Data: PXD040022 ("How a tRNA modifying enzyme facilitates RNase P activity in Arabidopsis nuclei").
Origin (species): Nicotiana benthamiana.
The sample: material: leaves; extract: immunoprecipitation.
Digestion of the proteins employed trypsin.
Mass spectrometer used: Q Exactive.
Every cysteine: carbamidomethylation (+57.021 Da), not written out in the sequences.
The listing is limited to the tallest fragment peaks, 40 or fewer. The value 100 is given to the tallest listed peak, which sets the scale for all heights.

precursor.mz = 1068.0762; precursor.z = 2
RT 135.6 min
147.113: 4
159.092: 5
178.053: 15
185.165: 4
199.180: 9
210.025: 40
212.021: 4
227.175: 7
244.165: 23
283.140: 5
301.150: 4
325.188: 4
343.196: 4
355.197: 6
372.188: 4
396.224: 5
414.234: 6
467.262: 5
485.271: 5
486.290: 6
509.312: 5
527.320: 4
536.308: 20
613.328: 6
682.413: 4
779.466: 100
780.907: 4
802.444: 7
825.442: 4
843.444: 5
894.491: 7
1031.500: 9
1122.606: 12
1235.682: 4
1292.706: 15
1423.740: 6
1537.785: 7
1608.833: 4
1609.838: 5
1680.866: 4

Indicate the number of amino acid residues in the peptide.
The peptide has 21 residues.

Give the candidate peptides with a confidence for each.
IIAGTAANMGIDIDPPVLEPK
P(correct): 99%

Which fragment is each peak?
y1	147.113
y2	244.165
y4	486.290
y6	682.413
y7	779.466
y8	894.491
y10	1122.606
y11	1235.682
y12	1292.706
y13	1423.740
y14	1537.785
y15	1608.833
b2	227.175
b6	527.320
b9	843.444
y3-H2O	355.197
b6-H2O	509.312
b9-H2O	825.442
a2	199.180
internal AGTA	301.150
internal IAGT	343.196
internal PPVLE	536.308
y15 isotope	1609.838

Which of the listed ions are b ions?
b2, b6 and b9.